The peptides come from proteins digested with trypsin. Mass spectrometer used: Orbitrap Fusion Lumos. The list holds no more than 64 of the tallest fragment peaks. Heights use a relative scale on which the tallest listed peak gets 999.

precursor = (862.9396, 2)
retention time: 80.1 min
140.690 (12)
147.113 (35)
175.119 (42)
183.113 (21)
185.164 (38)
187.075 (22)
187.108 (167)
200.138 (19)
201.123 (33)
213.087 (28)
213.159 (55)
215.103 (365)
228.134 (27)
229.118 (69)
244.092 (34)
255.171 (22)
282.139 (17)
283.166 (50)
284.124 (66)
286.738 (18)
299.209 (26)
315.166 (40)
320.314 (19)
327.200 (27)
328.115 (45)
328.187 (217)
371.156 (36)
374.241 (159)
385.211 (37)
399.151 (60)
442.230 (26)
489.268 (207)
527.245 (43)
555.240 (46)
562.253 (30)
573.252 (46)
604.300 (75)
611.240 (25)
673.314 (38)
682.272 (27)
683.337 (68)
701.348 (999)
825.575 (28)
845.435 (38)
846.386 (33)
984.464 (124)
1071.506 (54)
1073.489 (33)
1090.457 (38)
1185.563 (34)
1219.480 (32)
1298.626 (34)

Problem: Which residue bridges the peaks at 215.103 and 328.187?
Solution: With a residue mass of 113.084, leucine or isoleucine (L/I) matches the gap of 113.084.

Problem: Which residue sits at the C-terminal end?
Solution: Lysine, K.

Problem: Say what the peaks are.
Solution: y1 147.11; y4 374.24; y5 489.27; y6 604.30; y7 701.35; y10 984.46; y11 1071.51; y14 1298.63; b2 215.10; b3 328.19; y7-H2O 683.34; y11-H2O++ 527.25; a2 187.11; int. LS-H2O 183.11; int. VL-CO 185.16; int. LS 201.12; int. DP 213.09; int. VL 213.16; int. GGL 228.13; int. DAG 244.09; int. PAD 284.12; int. GGLS 315.17; int. DPN[Deamidated] 328.12; int. SPAD 371.16; int. ADPN[Deamidated] 399.15; int. PN[Deamidated]DAGV 555.24

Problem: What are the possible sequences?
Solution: DVLVGGLSPADPN[Deamidated]DAGVK (almost certain, 99%)

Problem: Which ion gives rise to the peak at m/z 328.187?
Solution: The signal at m/z 328.187 is annotated b3: the first 3 residues (DVL), charge 1+.